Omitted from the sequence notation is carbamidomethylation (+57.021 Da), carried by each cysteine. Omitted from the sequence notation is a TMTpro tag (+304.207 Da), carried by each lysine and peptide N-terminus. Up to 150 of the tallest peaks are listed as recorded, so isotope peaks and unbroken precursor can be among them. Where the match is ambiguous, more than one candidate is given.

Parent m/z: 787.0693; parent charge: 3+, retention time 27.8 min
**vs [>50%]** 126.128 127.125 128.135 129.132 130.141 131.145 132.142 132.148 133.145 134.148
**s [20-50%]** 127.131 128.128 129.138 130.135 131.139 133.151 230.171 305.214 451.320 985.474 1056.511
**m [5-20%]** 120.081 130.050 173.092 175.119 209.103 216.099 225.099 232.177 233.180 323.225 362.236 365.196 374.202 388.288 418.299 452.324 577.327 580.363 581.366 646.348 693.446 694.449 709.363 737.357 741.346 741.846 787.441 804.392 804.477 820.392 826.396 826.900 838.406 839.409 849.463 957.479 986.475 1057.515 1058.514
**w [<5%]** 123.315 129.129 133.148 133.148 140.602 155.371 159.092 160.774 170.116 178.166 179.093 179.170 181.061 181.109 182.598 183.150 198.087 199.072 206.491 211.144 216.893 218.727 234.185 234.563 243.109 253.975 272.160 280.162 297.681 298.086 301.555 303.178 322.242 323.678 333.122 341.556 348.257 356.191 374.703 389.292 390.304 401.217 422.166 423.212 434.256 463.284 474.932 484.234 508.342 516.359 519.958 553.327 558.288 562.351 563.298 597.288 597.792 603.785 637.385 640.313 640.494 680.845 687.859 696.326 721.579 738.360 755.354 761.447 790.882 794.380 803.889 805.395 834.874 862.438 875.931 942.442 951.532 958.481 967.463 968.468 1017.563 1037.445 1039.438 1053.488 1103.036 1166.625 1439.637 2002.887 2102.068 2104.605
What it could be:
  GTNCTFAHSQEELEK	very strong
Modified residues: only the fixed ones
Precursor error: +3.8 ppm
Matched intensity: 75%
Backbone bonds with an ion: 12 of 14
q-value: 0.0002
Protein: RING-type E3 ubiquitin transferase (Rc3h2, A6JET0)
Position in protein: 428-442
Species: Rattus norvegicus
Measured neutral mass: 2358.186 Da
Order taken from the database: S9-Q10
Explained peaks: 120.081: Imm-F, 126.128: reporter, 127.125: reporter, 127.131: reporter, 128.128: reporter, 128.135: reporter, 129.129: reporter, 129.132: reporter, 129.138: reporter, 130.135: reporter, 130.141: reporter, 131.139: reporter, 131.145: reporter, 132.142: reporter, 132.148: reporter, 133.145: reporter, 133.148: reporter, 133.148: reporter, 133.151: reporter, 134.148: reporter, 305.214: cleaved tag, 362.236: b1, 451.320: y1, 452.324: y1 isotope, 463.284: b2, 562.351: y2-18, 577.327: b3, 580.363: y2, 581.366: y2 isotope, 597.288: b8(2+), 597.792: b8(2+) isotope, 687.859: y9(2+), 693.446: y3, 694.449: y3 isotope, 696.326: b10-17(2+), 709.363: a4, 737.357: b4, 738.360: b4 isotope, 804.477: y4-18, 820.392: b5-18, 838.406: b5, 839.409: b5 isotope, 951.532: y5, 957.479: a6, 958.481: a6 isotope, 967.463: b6-18, 968.468: b6-18 isotope, 985.474: b6, 986.475: b6 isotope, 1056.511: b7, 1057.515: b7 isotope, 1058.514: b7 2nd isotope, 1166.625: y7

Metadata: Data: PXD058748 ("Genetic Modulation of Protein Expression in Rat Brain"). Species: Rattus norvegicus. Experimental condition: material: whole brain. Proteins were proteolysed with trypsin. The instrument was Orbitrap Fusion, and the fragmentation method was HCD.